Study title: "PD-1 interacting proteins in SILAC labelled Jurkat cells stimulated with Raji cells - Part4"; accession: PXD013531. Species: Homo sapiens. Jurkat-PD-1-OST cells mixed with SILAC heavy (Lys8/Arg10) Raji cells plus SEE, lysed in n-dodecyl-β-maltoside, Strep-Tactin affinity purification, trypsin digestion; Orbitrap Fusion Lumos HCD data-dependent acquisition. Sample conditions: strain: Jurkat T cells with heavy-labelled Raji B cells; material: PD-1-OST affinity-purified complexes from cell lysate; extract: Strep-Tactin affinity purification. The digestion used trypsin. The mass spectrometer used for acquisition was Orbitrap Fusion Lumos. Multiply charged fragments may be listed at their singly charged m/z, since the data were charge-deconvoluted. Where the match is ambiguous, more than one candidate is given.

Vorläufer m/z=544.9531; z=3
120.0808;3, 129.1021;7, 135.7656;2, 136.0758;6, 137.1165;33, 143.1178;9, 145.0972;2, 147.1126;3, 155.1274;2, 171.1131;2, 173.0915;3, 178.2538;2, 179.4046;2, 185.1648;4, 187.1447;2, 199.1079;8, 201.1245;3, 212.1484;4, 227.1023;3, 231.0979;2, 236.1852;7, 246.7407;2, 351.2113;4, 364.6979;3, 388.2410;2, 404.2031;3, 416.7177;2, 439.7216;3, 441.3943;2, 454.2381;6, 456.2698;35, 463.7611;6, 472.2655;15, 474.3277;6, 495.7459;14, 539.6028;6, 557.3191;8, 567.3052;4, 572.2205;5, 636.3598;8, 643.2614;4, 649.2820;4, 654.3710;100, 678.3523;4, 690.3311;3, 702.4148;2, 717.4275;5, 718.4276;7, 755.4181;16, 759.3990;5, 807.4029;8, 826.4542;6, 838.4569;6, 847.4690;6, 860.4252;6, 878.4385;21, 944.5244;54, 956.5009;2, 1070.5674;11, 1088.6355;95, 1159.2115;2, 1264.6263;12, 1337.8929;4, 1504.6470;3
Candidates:
- VK[Label:13C(6)15N(2)]DPTEEATPTPFGK[Label:13C(6)15N(2)] (prob. 0.99)
PTMs: a heavy SILAC label on K2 and a heavy SILAC label on K15 | Molecular formula: C60[13C]12H113N13[15N]4O25 | Calculated mass: 1631.8378 Da | Bonds covered: 10 of 14 | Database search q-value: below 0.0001 | Source protein: Rab3 GTPase-activating protein non-catalytic subunit (RAB3GAP2, Q9H2M9) | Residues: 1234-1248 | Organism: Homo sapiens | Stretches of unproven order: V1-K2, P4-E6, P12-F13
Ions assigned:
  120.0808 immonium F
  137.1165 y1-H2O
  145.0972 internal-AT-CO
  155.1274 y1
  171.1131 internal-PT-CO
  173.0915 internal-AT
  199.1079 internal-PT
  212.1484 y2
  231.0979 internal-TE
  236.1852 b2
  351.2113 b3
  404.2031 b7²⁺
  439.7216 b8²⁺
  456.2698 y4
  557.3191 y5
  636.3598 y6-H2O
  654.3710 y6
  678.3523 b6
  690.3311 y13-H2O²⁺
  755.4181 y7
  807.4029 b7
  826.4542 y8
  860.4252 b8-H2O
  878.4385 b8
  1264.6263 y12-H2O